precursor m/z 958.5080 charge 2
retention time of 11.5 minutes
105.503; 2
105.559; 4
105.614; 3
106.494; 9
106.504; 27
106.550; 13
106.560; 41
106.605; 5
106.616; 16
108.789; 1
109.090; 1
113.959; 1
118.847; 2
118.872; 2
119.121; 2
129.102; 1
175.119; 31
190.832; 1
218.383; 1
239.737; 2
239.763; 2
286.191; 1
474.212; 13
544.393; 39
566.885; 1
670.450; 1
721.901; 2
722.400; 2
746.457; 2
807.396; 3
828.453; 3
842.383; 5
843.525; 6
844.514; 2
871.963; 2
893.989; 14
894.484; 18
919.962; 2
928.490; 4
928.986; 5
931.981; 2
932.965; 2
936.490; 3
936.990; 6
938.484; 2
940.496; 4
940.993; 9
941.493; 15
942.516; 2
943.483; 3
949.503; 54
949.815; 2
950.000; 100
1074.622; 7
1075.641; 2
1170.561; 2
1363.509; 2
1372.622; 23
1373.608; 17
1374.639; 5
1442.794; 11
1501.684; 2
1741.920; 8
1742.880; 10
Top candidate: EMGRPAAETQVSDKIKR
Match confidence: 99%
Modified residues: none; Calculated monoisotopic mass: 1914.9945 Da; Mass error: +3.6 ppm; Bonds covered: 8 of 16; Source protein: Small ribosomal subunit protein eS8 (rps8e, P61300); Residues: 27-43; Observed mass: 1915.001 Da
Ions assigned: 175.119 [y1] | 544.393 [y4] | 746.457 [y6] | 1074.622 [y9] | 1442.794 [y13] | 721.901 [y13^2] | 828.453 [y15^2] | 893.989 [y16^2] | 474.212 [b4] | 842.383 [b8] | 1170.561 [b11] | 1372.622 [b13] | 807.396 [b15^2] | 1741.920 [b16] | 286.191 [y2-17] | 949.503 [precursor-18^2] | 950.000 [precursor-17^2] | 722.400 [y13^2 M+1] | 894.484 [y16^2 M+1]

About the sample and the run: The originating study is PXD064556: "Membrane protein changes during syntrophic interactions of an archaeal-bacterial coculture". Species listed for the study: Nitratidesulfovibrio vulgaris str. Hildenborough and Methanococcus maripaludis S2. Experimental condition: treatment: monoculture; material: whole cells; medium: CCMA medium, anaerobic, 37 °C; time: stationary phase. The sample was digested using trypsin. Spectra from Orbitrap Exploris 480, fragmentation method HCD.